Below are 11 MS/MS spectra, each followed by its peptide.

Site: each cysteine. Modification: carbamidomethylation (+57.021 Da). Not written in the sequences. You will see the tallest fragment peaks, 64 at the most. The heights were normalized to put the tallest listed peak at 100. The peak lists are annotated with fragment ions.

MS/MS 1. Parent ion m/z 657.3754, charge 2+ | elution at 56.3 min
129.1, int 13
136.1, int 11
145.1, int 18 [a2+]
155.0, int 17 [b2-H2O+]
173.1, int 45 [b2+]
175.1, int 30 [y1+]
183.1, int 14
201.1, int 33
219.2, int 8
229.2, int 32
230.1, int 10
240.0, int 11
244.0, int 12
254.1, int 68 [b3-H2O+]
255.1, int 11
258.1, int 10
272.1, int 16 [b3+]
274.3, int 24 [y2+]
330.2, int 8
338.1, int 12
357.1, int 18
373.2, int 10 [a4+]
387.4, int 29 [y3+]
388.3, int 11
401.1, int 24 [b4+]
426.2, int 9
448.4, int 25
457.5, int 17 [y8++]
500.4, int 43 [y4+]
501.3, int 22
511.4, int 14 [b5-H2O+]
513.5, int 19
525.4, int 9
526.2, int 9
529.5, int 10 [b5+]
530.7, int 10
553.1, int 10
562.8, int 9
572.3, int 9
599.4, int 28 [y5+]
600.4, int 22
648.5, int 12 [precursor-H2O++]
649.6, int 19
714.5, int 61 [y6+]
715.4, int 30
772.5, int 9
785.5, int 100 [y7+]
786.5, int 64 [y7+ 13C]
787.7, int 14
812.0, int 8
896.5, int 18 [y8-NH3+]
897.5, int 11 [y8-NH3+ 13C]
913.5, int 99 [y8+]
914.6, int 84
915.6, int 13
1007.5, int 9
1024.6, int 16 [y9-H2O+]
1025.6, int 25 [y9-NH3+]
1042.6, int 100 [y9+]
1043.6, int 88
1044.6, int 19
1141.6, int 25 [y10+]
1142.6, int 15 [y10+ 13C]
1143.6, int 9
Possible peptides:
- ATVEQADVLLVR [firm, 99%]

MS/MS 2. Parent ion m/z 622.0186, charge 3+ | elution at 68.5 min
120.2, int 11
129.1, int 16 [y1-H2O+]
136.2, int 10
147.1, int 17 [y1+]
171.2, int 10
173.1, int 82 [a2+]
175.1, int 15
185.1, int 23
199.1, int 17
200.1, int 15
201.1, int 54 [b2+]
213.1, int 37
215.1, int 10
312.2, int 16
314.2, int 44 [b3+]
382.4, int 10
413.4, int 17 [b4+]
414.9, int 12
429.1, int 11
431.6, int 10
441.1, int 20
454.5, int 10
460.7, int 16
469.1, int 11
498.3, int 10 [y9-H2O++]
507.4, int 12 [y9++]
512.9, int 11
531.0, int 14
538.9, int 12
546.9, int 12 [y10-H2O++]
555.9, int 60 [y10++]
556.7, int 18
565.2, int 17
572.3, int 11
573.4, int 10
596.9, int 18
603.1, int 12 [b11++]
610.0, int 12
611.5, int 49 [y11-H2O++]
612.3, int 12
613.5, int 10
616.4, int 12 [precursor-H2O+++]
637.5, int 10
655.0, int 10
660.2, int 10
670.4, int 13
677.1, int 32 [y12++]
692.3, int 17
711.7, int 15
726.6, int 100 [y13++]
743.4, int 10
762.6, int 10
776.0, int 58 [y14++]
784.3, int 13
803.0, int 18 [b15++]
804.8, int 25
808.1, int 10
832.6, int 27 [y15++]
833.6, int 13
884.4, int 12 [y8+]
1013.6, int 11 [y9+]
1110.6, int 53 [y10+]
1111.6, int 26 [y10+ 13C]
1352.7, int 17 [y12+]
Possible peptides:
- SILVVIEPEHSESLALK [firm, 99%]

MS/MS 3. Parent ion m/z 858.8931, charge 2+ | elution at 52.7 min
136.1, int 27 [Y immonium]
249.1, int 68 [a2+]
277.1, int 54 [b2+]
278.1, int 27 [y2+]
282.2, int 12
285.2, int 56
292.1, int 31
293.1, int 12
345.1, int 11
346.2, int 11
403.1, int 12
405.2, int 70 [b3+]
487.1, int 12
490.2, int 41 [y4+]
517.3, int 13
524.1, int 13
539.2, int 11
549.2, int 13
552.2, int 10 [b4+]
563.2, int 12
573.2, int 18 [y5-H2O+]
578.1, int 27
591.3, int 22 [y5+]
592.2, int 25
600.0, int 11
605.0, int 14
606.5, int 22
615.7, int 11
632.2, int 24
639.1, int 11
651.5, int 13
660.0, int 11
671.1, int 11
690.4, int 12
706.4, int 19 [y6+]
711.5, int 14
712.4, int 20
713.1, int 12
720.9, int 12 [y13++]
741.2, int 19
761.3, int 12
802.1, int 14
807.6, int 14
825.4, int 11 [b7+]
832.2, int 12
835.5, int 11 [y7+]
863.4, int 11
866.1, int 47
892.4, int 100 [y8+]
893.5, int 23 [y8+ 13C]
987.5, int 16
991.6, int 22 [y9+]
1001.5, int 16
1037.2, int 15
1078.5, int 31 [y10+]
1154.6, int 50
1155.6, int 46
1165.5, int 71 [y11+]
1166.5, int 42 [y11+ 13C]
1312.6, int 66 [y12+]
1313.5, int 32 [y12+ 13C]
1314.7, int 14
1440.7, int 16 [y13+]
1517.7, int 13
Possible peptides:
- IYQFSSVGEDTPDMK [firm, 99%]

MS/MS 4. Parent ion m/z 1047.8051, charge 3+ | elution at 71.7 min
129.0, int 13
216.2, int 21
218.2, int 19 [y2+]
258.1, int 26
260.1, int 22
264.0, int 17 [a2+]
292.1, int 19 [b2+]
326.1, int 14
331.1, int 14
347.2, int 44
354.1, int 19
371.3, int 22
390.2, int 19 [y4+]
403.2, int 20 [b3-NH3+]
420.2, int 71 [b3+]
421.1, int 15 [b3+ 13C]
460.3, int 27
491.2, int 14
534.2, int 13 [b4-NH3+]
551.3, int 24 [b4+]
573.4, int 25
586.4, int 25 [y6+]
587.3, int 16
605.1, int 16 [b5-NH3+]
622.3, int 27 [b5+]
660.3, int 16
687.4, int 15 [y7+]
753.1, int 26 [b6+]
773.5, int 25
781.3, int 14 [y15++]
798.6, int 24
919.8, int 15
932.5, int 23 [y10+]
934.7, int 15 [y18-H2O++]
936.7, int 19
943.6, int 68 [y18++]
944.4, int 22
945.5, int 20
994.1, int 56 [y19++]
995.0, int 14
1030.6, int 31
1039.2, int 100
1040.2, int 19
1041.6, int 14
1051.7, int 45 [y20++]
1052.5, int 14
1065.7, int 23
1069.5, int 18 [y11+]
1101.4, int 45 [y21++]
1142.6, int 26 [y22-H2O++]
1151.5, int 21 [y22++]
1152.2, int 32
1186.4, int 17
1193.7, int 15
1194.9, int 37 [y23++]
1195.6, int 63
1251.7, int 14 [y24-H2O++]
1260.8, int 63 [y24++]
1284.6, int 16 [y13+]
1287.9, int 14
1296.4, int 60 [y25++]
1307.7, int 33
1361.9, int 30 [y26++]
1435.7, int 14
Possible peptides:
- CMQMAMSTVDTPIDYLNTHGTSTPVGDAK [firm, 99%]

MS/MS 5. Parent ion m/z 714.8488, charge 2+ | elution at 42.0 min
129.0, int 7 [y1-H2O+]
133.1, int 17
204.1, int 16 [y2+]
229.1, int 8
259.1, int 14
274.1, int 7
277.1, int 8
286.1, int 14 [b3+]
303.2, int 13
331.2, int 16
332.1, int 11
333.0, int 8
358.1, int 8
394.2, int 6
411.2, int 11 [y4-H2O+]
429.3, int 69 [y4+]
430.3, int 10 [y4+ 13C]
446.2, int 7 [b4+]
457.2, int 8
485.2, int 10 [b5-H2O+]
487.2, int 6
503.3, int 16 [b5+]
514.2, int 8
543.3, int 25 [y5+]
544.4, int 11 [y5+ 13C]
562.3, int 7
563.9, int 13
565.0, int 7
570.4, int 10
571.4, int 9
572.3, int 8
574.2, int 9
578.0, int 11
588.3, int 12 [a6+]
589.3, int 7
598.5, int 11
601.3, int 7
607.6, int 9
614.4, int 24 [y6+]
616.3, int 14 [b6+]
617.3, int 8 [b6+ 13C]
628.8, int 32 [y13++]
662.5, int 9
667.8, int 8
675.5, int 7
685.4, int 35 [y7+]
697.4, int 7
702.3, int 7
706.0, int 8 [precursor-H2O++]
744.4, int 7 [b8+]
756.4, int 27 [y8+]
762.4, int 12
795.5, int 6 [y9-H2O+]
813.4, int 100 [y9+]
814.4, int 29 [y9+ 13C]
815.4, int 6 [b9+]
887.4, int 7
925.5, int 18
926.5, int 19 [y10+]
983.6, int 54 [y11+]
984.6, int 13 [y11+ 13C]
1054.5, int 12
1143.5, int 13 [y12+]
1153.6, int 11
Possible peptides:
- GDLCGLGAAANPQGK [firm, 99%]

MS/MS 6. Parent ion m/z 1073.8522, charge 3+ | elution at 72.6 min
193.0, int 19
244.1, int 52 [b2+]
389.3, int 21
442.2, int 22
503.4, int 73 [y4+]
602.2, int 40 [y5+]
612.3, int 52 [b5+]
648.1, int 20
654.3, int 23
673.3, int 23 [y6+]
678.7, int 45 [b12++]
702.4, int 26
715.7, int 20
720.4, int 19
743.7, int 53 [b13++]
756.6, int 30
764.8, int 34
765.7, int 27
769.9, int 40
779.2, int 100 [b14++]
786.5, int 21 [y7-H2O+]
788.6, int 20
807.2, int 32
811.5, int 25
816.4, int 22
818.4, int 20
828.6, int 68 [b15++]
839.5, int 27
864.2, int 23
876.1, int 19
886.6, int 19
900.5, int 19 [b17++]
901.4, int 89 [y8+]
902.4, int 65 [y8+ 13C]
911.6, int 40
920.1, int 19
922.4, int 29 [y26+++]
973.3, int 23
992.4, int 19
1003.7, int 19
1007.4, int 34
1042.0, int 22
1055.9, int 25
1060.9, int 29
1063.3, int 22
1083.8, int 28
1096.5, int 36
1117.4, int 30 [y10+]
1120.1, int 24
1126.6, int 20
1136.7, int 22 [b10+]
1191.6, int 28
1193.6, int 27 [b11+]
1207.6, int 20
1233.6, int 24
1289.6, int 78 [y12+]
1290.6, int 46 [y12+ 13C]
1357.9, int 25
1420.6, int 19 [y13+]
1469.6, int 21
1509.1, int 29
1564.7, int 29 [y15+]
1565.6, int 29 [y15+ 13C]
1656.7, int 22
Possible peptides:
- DQVLRPLGEQGYEAVGSMGDDTPMAVLSQR [firm, 99%]

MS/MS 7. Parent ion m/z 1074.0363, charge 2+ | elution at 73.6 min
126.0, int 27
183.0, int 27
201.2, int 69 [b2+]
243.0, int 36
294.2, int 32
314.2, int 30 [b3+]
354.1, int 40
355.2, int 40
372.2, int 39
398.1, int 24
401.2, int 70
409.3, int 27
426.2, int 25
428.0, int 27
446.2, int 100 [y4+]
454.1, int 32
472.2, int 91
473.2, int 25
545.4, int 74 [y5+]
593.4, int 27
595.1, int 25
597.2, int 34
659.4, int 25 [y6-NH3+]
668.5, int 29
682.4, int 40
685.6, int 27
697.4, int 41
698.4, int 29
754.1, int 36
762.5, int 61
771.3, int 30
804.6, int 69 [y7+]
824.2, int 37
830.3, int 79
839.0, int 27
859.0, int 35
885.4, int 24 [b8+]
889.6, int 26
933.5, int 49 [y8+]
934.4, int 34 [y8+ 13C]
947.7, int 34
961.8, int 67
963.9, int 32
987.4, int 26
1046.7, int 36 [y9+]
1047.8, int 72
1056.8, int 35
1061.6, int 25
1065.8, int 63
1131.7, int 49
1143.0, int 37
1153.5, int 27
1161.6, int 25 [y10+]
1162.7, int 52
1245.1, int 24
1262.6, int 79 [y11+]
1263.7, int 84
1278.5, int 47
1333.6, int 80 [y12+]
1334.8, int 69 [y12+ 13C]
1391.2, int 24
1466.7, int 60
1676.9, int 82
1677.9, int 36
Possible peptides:
- SLLEENQATDLEQMVGLTR [firm, 99%]

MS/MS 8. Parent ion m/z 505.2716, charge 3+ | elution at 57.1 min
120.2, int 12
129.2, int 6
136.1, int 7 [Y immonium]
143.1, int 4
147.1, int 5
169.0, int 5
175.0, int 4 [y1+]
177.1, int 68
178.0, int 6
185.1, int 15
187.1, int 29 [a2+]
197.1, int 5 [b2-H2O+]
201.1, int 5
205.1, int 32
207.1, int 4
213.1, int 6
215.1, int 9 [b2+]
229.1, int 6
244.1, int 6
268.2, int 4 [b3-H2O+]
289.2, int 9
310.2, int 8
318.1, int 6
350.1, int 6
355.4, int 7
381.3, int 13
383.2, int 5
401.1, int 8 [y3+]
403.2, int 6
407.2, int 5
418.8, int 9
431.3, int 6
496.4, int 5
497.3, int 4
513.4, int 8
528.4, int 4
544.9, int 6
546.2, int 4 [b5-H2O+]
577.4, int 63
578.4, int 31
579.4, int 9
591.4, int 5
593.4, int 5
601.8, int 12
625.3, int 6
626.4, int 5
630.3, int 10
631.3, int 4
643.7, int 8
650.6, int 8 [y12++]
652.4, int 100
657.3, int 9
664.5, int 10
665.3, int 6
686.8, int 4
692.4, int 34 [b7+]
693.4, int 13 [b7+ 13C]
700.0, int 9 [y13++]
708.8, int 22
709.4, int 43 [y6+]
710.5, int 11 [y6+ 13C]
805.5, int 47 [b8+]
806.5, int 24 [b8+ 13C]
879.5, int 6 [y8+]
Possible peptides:
- DVAYDAGLPNPLLR [firm, 98%]

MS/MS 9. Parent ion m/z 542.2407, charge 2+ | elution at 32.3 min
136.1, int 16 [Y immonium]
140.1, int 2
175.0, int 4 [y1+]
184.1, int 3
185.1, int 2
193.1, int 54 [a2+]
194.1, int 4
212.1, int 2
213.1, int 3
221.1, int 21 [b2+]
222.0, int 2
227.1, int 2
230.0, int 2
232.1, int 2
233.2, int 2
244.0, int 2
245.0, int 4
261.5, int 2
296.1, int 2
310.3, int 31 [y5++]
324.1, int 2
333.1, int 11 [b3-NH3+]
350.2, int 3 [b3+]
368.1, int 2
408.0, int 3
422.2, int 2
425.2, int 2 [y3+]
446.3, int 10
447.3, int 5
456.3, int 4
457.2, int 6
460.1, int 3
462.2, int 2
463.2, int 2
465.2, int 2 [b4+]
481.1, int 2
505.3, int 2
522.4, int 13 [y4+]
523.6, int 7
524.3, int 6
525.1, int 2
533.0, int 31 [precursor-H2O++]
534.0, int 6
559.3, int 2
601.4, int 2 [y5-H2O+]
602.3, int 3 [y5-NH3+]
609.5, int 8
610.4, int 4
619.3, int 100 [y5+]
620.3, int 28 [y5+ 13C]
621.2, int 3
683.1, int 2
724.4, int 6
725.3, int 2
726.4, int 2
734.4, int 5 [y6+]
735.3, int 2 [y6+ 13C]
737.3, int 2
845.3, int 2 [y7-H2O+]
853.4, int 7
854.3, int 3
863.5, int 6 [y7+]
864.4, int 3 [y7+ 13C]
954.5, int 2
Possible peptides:
- GYEDPPSYR [firm, 99%]

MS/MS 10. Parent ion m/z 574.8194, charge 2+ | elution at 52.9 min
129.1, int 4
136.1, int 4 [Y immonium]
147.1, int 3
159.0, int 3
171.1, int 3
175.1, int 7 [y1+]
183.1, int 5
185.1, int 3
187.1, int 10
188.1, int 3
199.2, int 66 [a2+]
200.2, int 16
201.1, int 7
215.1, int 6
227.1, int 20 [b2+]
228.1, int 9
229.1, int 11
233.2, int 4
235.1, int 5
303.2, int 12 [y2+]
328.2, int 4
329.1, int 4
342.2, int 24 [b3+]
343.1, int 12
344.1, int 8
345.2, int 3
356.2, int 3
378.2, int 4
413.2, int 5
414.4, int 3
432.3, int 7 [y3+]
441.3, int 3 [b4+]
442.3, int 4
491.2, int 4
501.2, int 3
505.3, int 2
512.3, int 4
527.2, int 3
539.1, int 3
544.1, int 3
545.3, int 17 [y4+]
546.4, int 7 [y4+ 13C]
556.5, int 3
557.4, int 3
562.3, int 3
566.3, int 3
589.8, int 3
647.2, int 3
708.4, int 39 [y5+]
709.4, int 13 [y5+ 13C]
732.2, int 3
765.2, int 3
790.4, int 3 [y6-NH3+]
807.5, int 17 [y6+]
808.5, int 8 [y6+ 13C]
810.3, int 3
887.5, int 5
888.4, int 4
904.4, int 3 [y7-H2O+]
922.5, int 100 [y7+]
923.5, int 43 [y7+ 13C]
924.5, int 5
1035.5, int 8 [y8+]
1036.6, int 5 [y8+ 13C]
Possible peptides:
- LIDVYIEQR [firm, 99%]

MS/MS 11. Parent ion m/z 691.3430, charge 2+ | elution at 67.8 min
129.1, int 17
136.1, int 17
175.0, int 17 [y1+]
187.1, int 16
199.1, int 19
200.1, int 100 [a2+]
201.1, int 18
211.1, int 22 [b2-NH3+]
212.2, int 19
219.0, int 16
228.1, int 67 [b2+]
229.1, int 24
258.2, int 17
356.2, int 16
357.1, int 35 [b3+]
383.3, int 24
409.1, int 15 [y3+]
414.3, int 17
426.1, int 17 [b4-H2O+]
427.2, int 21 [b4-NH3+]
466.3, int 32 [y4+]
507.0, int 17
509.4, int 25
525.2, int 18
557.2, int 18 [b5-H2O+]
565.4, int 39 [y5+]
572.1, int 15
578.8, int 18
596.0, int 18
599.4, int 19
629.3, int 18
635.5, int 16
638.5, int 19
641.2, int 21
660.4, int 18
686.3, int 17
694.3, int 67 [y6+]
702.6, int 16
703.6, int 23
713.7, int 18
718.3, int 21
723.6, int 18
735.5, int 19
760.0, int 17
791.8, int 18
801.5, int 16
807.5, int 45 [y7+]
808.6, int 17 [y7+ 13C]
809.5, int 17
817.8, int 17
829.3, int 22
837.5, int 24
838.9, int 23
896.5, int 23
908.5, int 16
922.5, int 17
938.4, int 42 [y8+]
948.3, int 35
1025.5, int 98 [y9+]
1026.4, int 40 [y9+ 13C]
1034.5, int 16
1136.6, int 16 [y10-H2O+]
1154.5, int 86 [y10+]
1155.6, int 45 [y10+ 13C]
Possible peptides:
- NLESMIEVGSFR [firm, 99%]

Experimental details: The protease here was trypsin. Data were collected with HCD fragmentation on Orbitrap Fusion. Fragment masses are of low resolution, good to about 0.5 m/z.